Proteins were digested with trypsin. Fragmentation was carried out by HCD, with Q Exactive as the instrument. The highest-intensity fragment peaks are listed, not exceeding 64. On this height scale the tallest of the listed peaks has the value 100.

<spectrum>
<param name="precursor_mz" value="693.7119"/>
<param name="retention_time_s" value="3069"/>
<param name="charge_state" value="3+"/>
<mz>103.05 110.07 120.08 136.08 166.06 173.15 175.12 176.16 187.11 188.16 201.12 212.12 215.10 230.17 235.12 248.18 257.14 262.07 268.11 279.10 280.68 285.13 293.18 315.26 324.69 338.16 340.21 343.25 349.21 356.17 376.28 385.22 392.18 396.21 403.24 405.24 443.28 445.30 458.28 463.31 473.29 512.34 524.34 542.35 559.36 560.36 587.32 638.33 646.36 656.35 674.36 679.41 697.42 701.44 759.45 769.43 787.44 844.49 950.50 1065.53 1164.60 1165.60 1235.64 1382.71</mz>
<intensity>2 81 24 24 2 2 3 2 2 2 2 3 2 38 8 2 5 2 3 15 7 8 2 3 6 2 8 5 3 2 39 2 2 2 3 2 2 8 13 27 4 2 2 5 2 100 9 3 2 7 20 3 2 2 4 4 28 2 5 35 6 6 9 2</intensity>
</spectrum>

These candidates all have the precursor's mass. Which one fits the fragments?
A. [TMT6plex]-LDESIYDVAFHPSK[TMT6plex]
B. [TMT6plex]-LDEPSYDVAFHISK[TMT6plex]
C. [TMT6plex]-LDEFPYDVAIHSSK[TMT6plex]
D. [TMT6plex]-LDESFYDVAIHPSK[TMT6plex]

A, sequence [TMT6plex]-LDESIYDVAFHPSK[TMT6plex].

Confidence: 0.99
Annotation: 110.07 [H immonium] | 120.08 [F immonium] | 136.08 [Y immonium] | 187.11 [internal DV-CO] | 201.12 [internal SI] | 215.10 [internal DV] | 230.17 [cleaved tag] | 235.12 [internal HP] | 257.14 [internal FH-CO] | 279.10 [internal YD] | 280.68 [y3^2] | 285.13 [internal FH] | 315.26 [a1] | 340.21 [y4-H2O^2] | 343.25 [b1] | 349.21 [y4^2] | 356.17 [internal AFH] | 376.28 [y1] | 392.18 [internal IYD] | 445.30 [y2-H2O] | 458.28 [b2] | 463.31 [y2] | 542.35 [y3-H2O] | 560.36 [y3] | 587.32 [b3] | 638.33 [y9-NH3^2] | 646.36 [a4] | 656.35 [b4-H2O] | 674.36 [b4] | 679.41 [y4-H2O] | 697.42 [y4] | 759.45 [a5] | 769.43 [b5-H2O] | 787.44 [b5] | 844.49 [y5] | 950.50 [b6] | 1065.53 [b7] | 1164.60 [b8] | 1165.60 [b8+i] | 1235.64 [b9] | 1382.71 [b10]